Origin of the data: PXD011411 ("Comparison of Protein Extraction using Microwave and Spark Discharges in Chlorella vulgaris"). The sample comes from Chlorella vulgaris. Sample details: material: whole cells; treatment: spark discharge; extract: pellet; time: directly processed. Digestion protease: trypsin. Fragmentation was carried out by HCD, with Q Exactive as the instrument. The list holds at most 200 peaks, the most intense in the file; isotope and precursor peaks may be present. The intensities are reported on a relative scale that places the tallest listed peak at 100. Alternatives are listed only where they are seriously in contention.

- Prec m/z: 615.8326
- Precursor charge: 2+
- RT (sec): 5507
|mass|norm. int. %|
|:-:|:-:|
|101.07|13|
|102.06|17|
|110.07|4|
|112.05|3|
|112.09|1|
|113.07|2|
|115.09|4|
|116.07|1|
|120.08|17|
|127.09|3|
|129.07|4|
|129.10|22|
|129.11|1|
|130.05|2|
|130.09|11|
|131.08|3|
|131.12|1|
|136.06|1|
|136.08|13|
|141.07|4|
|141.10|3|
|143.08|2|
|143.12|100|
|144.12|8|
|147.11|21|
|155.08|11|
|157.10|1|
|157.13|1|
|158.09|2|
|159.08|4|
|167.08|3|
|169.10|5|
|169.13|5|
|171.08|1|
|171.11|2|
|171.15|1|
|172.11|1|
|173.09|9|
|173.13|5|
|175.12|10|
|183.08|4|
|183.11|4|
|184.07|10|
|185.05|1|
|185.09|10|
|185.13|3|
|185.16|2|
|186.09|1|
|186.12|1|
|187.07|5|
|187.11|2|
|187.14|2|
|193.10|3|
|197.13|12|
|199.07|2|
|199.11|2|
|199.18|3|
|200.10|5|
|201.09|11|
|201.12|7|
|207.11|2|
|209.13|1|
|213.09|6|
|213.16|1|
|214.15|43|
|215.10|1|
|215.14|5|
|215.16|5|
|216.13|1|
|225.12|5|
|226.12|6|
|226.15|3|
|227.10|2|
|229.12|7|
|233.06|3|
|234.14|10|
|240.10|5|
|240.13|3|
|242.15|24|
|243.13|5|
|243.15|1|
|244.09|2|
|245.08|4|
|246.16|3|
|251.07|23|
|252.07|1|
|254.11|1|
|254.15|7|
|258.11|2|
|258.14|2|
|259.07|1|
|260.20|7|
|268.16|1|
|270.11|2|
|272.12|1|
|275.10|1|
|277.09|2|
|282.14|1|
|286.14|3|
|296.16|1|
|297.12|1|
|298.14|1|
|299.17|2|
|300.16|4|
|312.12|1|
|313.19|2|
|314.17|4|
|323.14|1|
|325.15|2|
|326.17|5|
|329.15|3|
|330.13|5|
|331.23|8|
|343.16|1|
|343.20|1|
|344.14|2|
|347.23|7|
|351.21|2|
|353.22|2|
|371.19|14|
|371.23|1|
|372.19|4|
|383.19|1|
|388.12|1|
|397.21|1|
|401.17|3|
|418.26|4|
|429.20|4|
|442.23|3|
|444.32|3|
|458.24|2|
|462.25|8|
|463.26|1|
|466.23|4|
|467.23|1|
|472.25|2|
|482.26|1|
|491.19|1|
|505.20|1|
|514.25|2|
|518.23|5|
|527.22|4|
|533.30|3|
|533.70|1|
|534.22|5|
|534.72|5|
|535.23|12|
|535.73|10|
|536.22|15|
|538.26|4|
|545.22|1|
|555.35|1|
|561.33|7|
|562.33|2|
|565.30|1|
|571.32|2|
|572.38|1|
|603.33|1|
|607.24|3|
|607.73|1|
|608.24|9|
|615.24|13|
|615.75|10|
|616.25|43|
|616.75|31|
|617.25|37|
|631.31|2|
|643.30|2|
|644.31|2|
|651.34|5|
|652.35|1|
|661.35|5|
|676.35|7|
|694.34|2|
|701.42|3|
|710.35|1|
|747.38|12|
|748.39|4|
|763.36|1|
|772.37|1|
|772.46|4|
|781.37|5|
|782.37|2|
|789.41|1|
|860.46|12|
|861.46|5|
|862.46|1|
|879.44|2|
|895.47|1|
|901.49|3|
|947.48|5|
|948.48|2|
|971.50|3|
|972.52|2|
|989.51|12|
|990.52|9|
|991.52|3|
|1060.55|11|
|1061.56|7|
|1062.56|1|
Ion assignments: immonium E 102.06, y(1)-H2O 129.10, y(1)-NH3 130.09, a(1) 143.12, a(1) iso1 144.12, y(1) 147.11, b(1) 171.11, a(2) 214.15, a(2) iso1 215.16, y(2)-H2O 216.13, y(2) 234.14, b(2) 242.15, b(2) iso1 243.15, internal ADV 286.14, internal AEL-H2O 296.16, internal LAD 300.16, internal AEL 314.17, internal DVD 330.13, a(3) 343.20, y(3) 347.23, b(3) 371.19, b(3) iso1 372.19, internal ADVD 401.17, internal ELAD 429.20, y(4) 462.25, y(4) iso1 463.26, y(5) 561.33, y(5) iso1 562.33, y(6) 676.35, y(7) 747.38, y(7) iso1 748.39, y(8) 860.46, y(8) iso1 861.46, y(8) iso2 862.46, y(9)-H2O 971.50, y(9)-H2O iso1 972.52, y(9) 989.51, y(9) iso1 990.52, y(9) iso2 991.52, y(10) 1060.55, y(10) iso1 1061.56, y(10) iso2 1062.56
Shortlist:
* [Carbamidomethyl]-LAELADVDLSK	0.85
Chemical formula: C53H91N13O20
Monoisotopic mass: 1229.6503 Da
Precursor error: +0.3 ppm
Explained intensity: 38%
Bond coverage: 10 of 10
Source protein: phosphoglucomutase (alpha-D-glucose-1,6-bisphosphate-dependent) (D9Q98_001983, A0A9D4TVC9)
Residues: 219-229
Order not fixed by the main ion series: none